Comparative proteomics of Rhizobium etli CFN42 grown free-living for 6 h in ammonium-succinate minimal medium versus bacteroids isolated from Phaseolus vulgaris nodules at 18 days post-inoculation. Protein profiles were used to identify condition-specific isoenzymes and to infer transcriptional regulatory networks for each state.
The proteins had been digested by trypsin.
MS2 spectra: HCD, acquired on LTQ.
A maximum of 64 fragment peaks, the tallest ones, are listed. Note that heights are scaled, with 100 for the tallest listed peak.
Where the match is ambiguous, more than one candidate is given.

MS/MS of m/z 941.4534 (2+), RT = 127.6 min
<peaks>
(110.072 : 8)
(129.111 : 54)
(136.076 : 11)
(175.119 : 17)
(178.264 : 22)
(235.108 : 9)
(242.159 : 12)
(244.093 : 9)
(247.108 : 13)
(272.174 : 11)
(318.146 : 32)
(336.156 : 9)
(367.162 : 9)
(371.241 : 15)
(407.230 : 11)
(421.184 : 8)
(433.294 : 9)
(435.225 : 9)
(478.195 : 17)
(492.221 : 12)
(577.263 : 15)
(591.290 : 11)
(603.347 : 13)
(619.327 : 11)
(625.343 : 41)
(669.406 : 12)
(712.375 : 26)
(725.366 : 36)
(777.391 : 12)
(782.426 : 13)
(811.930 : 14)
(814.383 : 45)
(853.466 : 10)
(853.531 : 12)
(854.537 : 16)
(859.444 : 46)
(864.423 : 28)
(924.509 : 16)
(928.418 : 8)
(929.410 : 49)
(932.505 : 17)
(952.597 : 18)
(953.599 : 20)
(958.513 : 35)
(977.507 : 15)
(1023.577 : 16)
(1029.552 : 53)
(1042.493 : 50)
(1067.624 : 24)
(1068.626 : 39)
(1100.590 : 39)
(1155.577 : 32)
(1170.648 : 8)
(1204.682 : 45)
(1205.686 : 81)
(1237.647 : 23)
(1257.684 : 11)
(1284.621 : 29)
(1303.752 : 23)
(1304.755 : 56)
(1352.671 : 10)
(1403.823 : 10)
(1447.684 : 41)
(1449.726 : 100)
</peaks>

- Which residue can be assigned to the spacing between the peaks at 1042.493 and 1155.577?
  The spacing of 113.084 matches leucine or isoleucine (L/I), whose residue mass is 113.084.

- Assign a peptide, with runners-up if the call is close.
    YTAVYEILDGNEQNPR, probability 0.99

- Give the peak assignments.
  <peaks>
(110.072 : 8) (unknown)
(129.111 : 54) (unknown)
(136.076 : 11) (imm. Y)
(175.119 : 17) (y1)
(178.264 : 22) (unknown)
(235.108 : 9) (unknown)
(242.159 : 12) (unknown)
(244.093 : 9) (unknown)
(247.108 : 13) (b2-H2O)
(272.174 : 11) (y2)
(318.146 : 32) (b3-H2O)
(336.156 : 9) (b3)
(367.162 : 9) (unknown)
(371.241 : 15) (unknown)
(407.230 : 11) (a4)
(421.184 : 8) (unknown)
(433.294 : 9) (unknown)
(435.225 : 9) (b4)
(478.195 : 17) (unknown)
(492.221 : 12) (unknown)
(577.263 : 15) (unknown)
(591.290 : 11) (unknown)
(603.347 : 13) (unknown)
(619.327 : 11) (unknown)
(625.343 : 41) (unknown)
(669.406 : 12) (unknown)
(712.375 : 26) (unknown)
(725.366 : 36) (unknown)
(777.391 : 12) (unknown)
(782.426 : 13) (unknown)
(811.930 : 14) (unknown)
(814.383 : 45) (y7)
(853.466 : 10) (unknown)
(853.531 : 12) (unknown)
(854.537 : 16) (unknown)
(859.444 : 46) (unknown)
(864.423 : 28) (unknown)
(924.509 : 16) (unknown)
(928.418 : 8) (unknown)
(929.410 : 49) (y8)
(932.505 : 17) (unknown)
(952.597 : 18) (unknown)
(953.599 : 20) (unknown)
(958.513 : 35) (unknown)
(977.507 : 15) (unknown)
(1023.577 : 16) (unknown)
(1029.552 : 53) (unknown)
(1042.493 : 50) (y9)
(1067.624 : 24) (unknown)
(1068.626 : 39) (unknown)
(1100.590 : 39) (unknown)
(1155.577 : 32) (y10)
(1170.648 : 8) (unknown)
(1204.682 : 45) (unknown)
(1205.686 : 81) (unknown)
(1237.647 : 23) (unknown)
(1257.684 : 11) (unknown)
(1284.621 : 29) (y11)
(1303.752 : 23) (unknown)
(1304.755 : 56) (unknown)
(1352.671 : 10) (unknown)
(1403.823 : 10) (unknown)
(1447.684 : 41) (y12)
(1449.726 : 100) (unknown)
</peaks>

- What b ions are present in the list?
  b3 and b4.